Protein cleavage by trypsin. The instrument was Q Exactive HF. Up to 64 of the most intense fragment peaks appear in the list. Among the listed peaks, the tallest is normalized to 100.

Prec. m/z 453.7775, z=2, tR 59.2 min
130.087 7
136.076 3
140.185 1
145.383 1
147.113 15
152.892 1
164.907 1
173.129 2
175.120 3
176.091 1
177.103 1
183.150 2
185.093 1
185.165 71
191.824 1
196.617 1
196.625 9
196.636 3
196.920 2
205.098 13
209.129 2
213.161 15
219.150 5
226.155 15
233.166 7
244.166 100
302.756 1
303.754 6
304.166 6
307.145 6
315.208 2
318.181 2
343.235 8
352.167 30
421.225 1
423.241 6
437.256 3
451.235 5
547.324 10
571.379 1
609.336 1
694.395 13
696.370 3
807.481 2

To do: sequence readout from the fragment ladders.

The precursor appears at m/z 453.7775 with charge 2+; its neutral mass is 905.540 Da.

y series, C-terminal end first, starting from the mass of water plus a proton (19.018):
y1 147.113: +128.095 = K
y2 244.166: +97.053 = P
y3 343.235: +99.069 = V
y5 547.324: +204.089 = tentatively F + G, order unknown
y6 694.395: +147.071 = F
y7 807.481: +113.086 = L/I
From the last y ion up to MH+: 99.07 = V

Combined: VLF[204.089 Da]VPK. These steps give only the mass of each gap. L stands for leucine or isoleucine, which have the same mass.

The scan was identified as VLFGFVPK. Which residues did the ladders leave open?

GF accounts for the 204.089 gap (calc. 204.090).
Whole peptide: calculated 905.537 Da, measured 905.540.

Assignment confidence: 0.99
Annotated peaks: 130.087 [y1-17], 147.113 [y1], 177.103 [int FG-28], 185.165 [a2], 205.098 [int FG], 213.161 [b2], 226.155 [y2-18], 244.166 [y2], 304.166 [int GFV], 318.181 [int LFG], 343.235 [y3], 352.167 [int FGF], 451.235 [int FGFV], 547.324 [y5], 694.395 [y6], 807.481 [y7]